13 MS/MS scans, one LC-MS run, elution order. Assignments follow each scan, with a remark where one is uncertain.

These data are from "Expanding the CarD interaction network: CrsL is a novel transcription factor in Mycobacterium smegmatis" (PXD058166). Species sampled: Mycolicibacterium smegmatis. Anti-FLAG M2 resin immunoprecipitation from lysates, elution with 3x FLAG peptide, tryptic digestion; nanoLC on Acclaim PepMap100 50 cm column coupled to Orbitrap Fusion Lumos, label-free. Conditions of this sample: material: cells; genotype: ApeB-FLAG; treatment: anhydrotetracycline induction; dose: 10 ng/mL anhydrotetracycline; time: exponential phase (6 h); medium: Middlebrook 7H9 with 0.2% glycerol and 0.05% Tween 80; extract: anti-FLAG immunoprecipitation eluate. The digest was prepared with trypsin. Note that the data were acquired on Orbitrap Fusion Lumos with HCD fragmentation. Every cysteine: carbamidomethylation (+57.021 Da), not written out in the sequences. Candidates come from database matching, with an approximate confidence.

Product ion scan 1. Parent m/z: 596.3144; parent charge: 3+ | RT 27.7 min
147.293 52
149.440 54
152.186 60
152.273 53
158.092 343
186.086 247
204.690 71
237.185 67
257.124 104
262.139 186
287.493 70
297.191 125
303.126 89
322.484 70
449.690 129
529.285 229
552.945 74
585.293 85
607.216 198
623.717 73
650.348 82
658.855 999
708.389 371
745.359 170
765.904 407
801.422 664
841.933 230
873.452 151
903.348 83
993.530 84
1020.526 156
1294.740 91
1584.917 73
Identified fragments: a2 158.092; b2 186.086; b3 257.124; int PAK 297.191; y4 529.285; y11-17(2+) 650.348; y11(2+) 658.855; y12(2+) 708.389; y6 745.359; y13(2+) 765.904; y14(2+) 801.422; y7 873.452; y8 1020.526
Best match: NAADVPAKFKSEPWAR (prob. 0.99)
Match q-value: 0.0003
Protein match: DNA topoisomerase 1 (topA, A0R5D9)
Protein's organism: Mycolicibacterium smegmatis

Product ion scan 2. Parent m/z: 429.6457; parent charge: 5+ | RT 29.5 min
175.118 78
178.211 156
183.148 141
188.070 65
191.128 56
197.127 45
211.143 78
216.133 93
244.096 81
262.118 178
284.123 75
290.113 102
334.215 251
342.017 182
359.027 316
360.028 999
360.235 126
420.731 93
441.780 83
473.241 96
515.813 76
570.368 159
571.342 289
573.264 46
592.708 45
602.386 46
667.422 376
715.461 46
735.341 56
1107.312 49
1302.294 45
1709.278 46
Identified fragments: y1 175.118; a2 183.148; b2 211.143; int PAD 284.123; y6(2+) 334.215; y3 360.235; y8(2+) 441.780; b9(2+) 473.241; y5 570.368; y6 667.422
Best match: PLTPADVHNVAFSKPPIGKR (prob. 0.90)
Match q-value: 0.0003
Protein match: Cell wall synthesis protein Wag31 (wag31, A0R006)
Protein's organism: Mycolicibacterium smegmatis

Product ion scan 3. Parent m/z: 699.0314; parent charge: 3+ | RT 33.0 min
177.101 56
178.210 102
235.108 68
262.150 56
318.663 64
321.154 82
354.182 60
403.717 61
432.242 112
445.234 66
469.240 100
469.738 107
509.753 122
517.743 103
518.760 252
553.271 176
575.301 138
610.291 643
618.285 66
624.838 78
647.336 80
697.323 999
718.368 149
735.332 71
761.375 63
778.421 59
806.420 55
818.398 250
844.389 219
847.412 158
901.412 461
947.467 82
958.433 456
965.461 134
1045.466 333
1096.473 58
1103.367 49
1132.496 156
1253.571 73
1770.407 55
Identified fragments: b5(2+) 318.663; b6(2+) 354.182; b7(2+) 403.717; y4 432.242; b8-18(2+) 445.234; b9-18(2+) 509.753; b9(2+) 518.760; b10(2+) 575.301; b11(2+) 624.838; y7 718.368; b7 806.420; y8 847.412
Best match: NDRIHAVTELVEGQTPSTK (prob. 0.90)
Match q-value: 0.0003
Protein match: Large ribosomal subunit protein uL4 (rplD, A0QSD2)
Protein's organism: Mycolicibacterium smegmatis

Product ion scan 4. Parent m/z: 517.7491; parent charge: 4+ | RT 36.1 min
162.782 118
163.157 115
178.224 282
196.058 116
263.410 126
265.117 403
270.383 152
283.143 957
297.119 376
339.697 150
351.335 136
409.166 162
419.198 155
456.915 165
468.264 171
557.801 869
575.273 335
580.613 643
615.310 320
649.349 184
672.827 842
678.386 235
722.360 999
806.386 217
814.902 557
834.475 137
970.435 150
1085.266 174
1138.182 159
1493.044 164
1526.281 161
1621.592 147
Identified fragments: a2 283.143; y9(2+) 557.801; y10(2+) 615.310; y5 649.349; y11(2+) 672.827; y12(2+) 722.360; y14-17(2+) 806.386; y14(2+) 814.902
Best match: FYEGQVDDARHTMMLVR (prob. 0.90)
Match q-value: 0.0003

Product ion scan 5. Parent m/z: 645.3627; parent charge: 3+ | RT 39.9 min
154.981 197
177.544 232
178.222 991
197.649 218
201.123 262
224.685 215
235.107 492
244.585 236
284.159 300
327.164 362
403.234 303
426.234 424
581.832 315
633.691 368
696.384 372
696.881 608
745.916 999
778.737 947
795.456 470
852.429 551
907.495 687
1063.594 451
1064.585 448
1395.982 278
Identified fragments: b4-18 327.164; b5-18 426.234; y11(2+) 581.832; y14(2+) 696.384; y14(2+) isotope 696.881; y15(2+) 745.916; y16(2+) 795.456; y8 907.495; y10 1063.594
Best match: AATTVVTGAVGVAAYEGLRK (prob. 0.90)
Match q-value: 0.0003
Protein match: IrpA (irpA, I7G9T2)
Protein's organism: Mycolicibacterium smegmatis

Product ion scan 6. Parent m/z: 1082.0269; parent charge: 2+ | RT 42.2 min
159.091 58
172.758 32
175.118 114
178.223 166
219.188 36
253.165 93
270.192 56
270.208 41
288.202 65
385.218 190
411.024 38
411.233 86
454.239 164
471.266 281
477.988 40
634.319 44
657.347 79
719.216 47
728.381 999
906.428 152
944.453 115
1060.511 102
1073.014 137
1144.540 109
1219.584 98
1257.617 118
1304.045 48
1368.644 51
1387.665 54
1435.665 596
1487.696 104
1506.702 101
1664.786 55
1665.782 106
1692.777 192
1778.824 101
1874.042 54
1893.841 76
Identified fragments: imm. W 159.091; y1 175.118; b2-17 253.165; b2 270.192; b3 385.218; y5-17 454.239; y5 471.266; y6 657.347; y7 728.381; b8 906.428; y9 944.453; parent-18(2+) 1073.014; y11 1144.540; b11 1219.584; y12 1257.617; y13-18 1368.644; b13 1435.665; y14 1487.696; b14 1506.702; a15 1664.786; a15 isotope 1665.782; b15 1692.777; y17 1778.824; y18 1893.841
Best match: LRDAGYTELAETDAWPAAGR (prob. 0.99)
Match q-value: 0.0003
Protein match: Probable M18 family aminopeptidase 2 (apeB, I7FLC6)
Protein's organism: Mycolicibacterium smegmatis

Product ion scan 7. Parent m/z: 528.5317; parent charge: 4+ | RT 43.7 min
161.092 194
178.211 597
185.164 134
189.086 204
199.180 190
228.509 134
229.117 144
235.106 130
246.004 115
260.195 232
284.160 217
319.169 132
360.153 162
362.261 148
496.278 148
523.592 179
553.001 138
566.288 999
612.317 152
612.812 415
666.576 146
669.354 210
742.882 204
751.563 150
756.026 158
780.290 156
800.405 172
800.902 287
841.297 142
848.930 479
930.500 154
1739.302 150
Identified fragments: a2 161.092; b2 189.086; b3-18 284.160; int PDF 360.153; y15(3+) 566.288; y5 612.317; y11(2+) 612.812; y12(2+) 669.354; y13(2+) 742.882; y14(2+) 800.405; y14(2+) isotope 800.902; y15(2+) 848.930
Best match: STIIPDFIGHTFAVHDGRK (prob. 0.90)
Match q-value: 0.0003
Protein match: Small ribosomal subunit protein uS19 (rpsS, A0QSD5)
Protein's organism: Mycolicibacterium smegmatis

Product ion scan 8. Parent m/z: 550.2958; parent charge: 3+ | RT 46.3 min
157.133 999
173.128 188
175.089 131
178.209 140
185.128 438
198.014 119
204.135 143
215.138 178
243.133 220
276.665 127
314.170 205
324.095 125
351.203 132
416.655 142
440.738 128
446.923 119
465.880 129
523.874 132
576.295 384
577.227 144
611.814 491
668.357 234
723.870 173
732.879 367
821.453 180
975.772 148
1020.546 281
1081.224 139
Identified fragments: a2 157.133; b2 185.128; y2 204.135; int LE-28 215.138; int LE 243.133; b3 314.170; y3 351.203; y10(2+) 576.295; y11(2+) 611.814; y12(2+) 668.357; y13-18(2+) 723.870; y13(2+) 732.879; y7 821.453; y9 1020.546
Best match: ALELAMAQIDKNFGK (prob. 0.99)
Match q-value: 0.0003
Protein match: Protein RecA (recA, Q59560)
Protein's organism: Mycolicibacterium smegmatis

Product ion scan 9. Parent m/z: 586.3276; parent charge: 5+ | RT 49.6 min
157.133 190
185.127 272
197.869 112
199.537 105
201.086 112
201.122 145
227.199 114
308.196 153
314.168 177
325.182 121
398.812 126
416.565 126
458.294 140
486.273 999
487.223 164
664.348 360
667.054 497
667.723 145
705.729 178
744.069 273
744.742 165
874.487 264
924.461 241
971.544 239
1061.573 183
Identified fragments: a2 157.133; b2 185.127; int AE 201.086; int LPP 308.196; b3 314.168; y9(2+) 486.273; y6 664.348; y8 874.487; y9 971.544
Best match: LAEVAGELIDKLHTGGPAALPPLPHSAPR (prob. 0.60); else none of these (prob. 0.40)

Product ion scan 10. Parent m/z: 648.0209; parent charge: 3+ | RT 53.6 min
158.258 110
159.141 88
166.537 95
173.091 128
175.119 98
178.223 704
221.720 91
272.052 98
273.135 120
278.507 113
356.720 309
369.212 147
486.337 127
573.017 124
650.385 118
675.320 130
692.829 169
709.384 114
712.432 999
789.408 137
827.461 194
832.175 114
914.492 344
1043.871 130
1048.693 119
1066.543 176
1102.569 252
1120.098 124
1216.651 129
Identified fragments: b2 173.091; y1 175.119; y6(2+) 356.720; int APTV 369.212; y4 486.337; b8-18 709.384; y6 712.432; y7 827.461; y8 914.492; y10 1102.569
Best match: TAPTVASVLSTSDPEVIVR (prob. 0.90)
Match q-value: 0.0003
Protein match: Decaprenylphosphoryl-beta-D-ribose oxidase (dprE1, A0R607)
Protein's organism: Mycolicibacterium smegmatis

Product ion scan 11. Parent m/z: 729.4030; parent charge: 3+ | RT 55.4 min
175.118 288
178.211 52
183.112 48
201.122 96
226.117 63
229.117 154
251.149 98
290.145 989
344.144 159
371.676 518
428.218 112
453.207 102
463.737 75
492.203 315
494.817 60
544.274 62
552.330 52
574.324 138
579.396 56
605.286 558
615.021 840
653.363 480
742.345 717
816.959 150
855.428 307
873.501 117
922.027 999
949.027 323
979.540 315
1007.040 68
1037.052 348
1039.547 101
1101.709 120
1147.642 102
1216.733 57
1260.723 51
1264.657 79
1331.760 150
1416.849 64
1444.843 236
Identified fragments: y1 175.118; a2 201.122; int PQ 226.117; b2 229.117; int IH 251.149; y2 290.145; b3 344.144; y6(2+) 371.676; y7(2+) 428.218; int HLSD 453.207; y8(2+) 463.737; y4 492.203; b10(2+) 574.324; int PILRV 579.396; y5 605.286; y16(3+) 615.021; y17(3+) 653.363; y6 742.345; y14(2+) 816.959; y7 855.428; y15(2+) 873.501; y16(2+) 922.027; b17(2+) 949.027; y17(2+) 979.540; y18(2+) 1037.052; y9 1039.547; b10 1147.642; b11 1260.723; y11 1264.657; b12 1331.760; a13 1416.849; b13 1444.843
Best match: IDDPILRVPQLAIHLSDDR (prob. 0.99)
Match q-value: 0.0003
Protein match: Probable M18 family aminopeptidase 2 (apeB, I7FLC6)
Protein's organism: Mycolicibacterium smegmatis

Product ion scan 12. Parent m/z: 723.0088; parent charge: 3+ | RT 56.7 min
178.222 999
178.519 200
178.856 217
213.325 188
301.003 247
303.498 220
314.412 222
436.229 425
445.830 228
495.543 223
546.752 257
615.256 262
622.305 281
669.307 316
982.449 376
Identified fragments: y4 436.229; y9-18(2+) 546.752; b6-18 615.256; y5 622.305; y8 982.449
Best match: VTDTDTVVPEQSCLWGFGR (prob. 0.60); else none of these (prob. 0.40)

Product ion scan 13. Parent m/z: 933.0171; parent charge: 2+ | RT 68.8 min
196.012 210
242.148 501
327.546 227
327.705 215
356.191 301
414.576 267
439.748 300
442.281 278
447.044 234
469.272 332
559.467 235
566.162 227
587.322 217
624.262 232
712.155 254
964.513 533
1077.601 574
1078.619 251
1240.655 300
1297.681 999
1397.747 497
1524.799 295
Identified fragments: b3 242.148; int LAGN 356.191; b6 469.272; y6 587.322; y9 964.513; y10 1077.601; y11 1240.655; y12 1297.681; y15 1524.799
Best match: IGAVGAVGYLTYLAGNAVR (prob. 0.90)
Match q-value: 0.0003